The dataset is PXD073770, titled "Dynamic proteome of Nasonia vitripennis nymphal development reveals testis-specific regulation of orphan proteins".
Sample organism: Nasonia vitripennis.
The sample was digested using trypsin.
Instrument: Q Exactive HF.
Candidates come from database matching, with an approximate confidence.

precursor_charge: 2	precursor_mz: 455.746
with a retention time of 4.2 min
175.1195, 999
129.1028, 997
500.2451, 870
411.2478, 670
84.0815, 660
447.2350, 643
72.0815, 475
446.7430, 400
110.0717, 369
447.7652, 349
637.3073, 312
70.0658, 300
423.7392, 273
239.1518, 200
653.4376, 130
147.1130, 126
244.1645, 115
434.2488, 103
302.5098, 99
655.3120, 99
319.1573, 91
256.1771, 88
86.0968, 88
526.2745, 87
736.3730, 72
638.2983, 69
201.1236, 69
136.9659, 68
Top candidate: VREDHVR [0.99]
Mods: none; Molecular formula: C37H63N15O12; Intensity explained: 61%; Bond coverage: 5 of 6; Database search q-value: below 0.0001; From protein: V-type proton ATPase subunit E (100115358, A0A7M7GG68); Protein's organism: Nasonia vitripennis; Order not shown by the fragments: V1-R2
Peaks accounted for:
175.1195,y1
411.2478,y3
526.2745,y4
655.3120,y5
256.1771,b2
500.2451,b4
637.3073,b5
319.1573,b5++
736.3730,b6
239.1518,b2-NH3
446.7430,prec-H2O++
447.2350,prec-NH3++
72.0815,immonium V
110.0717,immonium H